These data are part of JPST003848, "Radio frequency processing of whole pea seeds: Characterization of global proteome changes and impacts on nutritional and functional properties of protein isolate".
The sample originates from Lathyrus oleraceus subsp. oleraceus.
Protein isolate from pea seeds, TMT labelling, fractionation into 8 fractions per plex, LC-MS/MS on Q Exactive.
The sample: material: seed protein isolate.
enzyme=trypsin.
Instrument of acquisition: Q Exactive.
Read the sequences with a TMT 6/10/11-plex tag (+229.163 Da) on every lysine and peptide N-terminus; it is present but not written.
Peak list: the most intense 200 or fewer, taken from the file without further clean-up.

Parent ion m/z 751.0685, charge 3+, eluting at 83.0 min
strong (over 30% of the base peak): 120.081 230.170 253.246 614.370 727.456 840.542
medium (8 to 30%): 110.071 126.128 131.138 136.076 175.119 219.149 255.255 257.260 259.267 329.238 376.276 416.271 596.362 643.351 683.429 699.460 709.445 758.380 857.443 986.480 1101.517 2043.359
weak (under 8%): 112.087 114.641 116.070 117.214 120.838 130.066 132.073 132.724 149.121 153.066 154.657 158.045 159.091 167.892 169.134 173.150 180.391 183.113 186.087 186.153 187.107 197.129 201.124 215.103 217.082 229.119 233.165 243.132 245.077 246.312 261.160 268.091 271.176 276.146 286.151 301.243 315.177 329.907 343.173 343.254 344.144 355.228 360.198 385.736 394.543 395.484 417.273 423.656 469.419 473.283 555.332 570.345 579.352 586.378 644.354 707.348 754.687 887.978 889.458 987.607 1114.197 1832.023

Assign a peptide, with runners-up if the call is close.
VSPTIIFVDEVDSM[+15.9949]LGQR
Certainty: 99%

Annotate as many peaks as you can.
112.087 = immonium R-NH3, 120.081 = immonium F, 126.128 = tag reporter, 131.138 = tag reporter, 175.119 = y1, 186.087 = int. GQ, 187.107 = int. VD-CO, 201.124 = int. EV-CO, 215.103 = int. VD, 217.082 = int. DE-CO, 229.119 = int. EV, 230.170 = cleaved tag, 233.165 = int. IF-CO, 245.077 = int. DE, 261.160 = int. IF, 286.151 = y2-NH3, 301.243 = a1, 329.238 = b1, 343.173 = y3-NH3, 344.144 = int. VDE, 360.198 = y3, 416.271 = b2, 417.273 = b2 13C, 473.283 = y4, 586.378 = a4, 596.362 = b4-H2O, 614.370 = b4, 643.351 = y6-CH4SO, 644.354 = y6-CH4SO 13C, 699.460 = a5, 707.348 = y6, 709.445 = b5-H2O, 727.456 = b5, 758.380 = y7-CH4SO, 840.542 = b6, 857.443 = y8-CH4SO, 987.607 = b7, 1101.517 = y10-CH4SO